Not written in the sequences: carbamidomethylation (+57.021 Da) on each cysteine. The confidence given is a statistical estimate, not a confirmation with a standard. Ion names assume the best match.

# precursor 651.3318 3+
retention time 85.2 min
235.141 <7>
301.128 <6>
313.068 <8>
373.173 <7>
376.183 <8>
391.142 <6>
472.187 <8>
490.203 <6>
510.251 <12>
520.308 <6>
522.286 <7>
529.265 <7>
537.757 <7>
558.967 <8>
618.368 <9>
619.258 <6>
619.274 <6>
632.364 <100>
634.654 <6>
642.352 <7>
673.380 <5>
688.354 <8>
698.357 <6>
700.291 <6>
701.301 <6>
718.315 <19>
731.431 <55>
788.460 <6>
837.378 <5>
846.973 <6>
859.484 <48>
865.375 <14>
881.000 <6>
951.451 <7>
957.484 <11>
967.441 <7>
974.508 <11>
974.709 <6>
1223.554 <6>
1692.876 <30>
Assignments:
y6 632.364
y7 +V 731.431
y8 +Q 859.484
y9 +D 974.508
b4 490.203
b6 +LD 718.315
b7 +F 865.375
y9-17 957.484
b4-18 472.187
b6-18 700.291
a7 837.378
internal IDSG 373.173
Plausible peptides:
1) DLCTLDFLDQVIDSGIK (90%)
Mods: only the fixed ones
Elemental formula: C85H138N20O30S
Calculated mass: 1950.9608 Da
Mass error: +6.5 ppm
Intensity explained: 57%
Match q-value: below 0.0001
Neutral mass: 1950.974 Da

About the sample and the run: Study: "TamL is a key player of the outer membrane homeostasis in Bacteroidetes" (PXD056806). The origin of the sample is Flavobacterium johnsoniae. The proteins had been digested by trypsin. The measurements were made on timsTOF Pro.